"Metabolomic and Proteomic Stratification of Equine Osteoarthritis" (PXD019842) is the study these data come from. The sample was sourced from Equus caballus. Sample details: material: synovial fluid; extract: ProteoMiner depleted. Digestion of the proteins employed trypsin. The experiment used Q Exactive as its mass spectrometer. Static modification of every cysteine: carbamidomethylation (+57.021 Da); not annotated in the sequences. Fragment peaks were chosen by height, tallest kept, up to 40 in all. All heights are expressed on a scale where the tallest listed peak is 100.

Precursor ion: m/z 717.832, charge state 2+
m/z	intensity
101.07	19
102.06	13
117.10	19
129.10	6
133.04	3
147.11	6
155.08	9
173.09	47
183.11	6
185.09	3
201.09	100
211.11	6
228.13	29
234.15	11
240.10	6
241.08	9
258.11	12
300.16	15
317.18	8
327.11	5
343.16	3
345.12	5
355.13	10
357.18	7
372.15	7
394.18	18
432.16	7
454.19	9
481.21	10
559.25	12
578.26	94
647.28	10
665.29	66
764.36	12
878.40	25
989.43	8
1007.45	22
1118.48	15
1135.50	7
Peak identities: 147.11 = y1; 234.15 = y2; 394.18 = y3; 481.21 = y4; 578.26 = y5; 665.29 = y6; 764.36 = y7; 878.40 = y8; 1007.45 = y9; 1135.50 = y10; 201.09 = b2; 300.16 = b3; 129.10 = y1-H2O; 647.28 = y6-H2O; 989.43 = y9-H2O; 1118.48 = y10-NH3; 559.25 = y10-H2O²⁺; 173.09 = a2; 185.09 = int. SP; 228.13 = int. VQ; 240.10 = int. QE-H2O; 258.11 = int. QE; 327.11 = int. PSC-H2O; 343.16 = int. ENV; 345.12 = int. PSC; 357.18 = int. EVQ; 372.15 = int. QEN; 432.16 = int. SPSC; 101.07 = imm(Q); 102.06 = imm(E); 133.04 = imm(C(cam))
Sequence: AEVQENVSPSCSK
Certainty: 0.99
Modified residues: only the fixed ones
Elemental formula: C57H95N17O24S
Backbone bonds with an ion: 11 of 12
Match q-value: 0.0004
Protein match: Apolipoprotein B (APOB, A0A3Q2HRX3)
Position in protein: 24-36
Taxon: Equus caballus
Measured neutral mass: 1433.649 Da
Peptide ends: one end was not made by the enzyme
Order not fixed by the main ion series: A1-E2